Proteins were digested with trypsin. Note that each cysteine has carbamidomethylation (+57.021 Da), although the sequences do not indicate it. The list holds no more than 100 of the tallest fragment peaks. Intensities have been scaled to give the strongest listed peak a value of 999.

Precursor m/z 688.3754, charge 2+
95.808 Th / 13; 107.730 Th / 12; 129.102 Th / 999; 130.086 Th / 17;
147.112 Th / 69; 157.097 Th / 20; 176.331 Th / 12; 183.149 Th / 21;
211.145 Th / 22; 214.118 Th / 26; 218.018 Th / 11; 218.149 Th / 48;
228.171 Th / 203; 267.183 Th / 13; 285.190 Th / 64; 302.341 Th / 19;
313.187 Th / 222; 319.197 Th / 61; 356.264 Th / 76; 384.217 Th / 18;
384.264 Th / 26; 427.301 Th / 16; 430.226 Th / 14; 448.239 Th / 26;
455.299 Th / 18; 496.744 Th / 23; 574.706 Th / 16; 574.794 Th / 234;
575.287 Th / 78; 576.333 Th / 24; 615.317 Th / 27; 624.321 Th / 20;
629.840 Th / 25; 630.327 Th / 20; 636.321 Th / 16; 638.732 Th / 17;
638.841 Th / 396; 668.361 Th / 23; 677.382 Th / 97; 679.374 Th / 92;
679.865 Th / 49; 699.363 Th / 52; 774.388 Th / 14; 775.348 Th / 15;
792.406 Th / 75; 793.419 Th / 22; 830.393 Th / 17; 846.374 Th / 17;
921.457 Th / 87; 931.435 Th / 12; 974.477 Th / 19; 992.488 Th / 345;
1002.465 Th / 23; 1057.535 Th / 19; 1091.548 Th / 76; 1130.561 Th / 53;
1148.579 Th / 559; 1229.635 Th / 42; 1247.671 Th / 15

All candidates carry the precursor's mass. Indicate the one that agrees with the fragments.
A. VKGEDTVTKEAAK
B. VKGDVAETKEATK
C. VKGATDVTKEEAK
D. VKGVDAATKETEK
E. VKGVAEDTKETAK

VKGVAEDTKETAK (E). The matched b and y ions number 10 for A, 15 for B, 10 for C, 12 for D and 22 for E.

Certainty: very strong
Interpreted peaks: 129.102 = y1-H2O+, 130.086 = y1-NH3+, 147.112 = y1+, 157.097 = GV internal, 211.145 = b2-NH3+, 218.149 = y2+, 228.171 = b2+, 267.183 = b3-H2O+, 285.190 = b3+, 319.197 = y3+, 356.264 = a4+, 384.264 = b4+, 427.301 = a5+, 430.226 = y4-H2O+, 448.239 = y4+, 455.299 = b5+, 496.744 = y9++, 574.794 = y11++, 576.333 = y5+, 615.317 = b12++, 629.840 = y12-H2O++, 630.327 = y12-NH3++, 638.841 = y12++, 677.382 = y6+, 679.374 = p-H2O++, 679.865 = p-NH3++, 699.363 = b7+, 774.388 = y7-H2O+, 792.406 = y7+, 921.457 = y8+, 974.477 = y9-H2O+, 992.488 = y9+, 1057.535 = b10+, 1091.548 = y10+, 1130.561 = y11-H2O+, 1148.579 = y11+, 1229.635 = b12+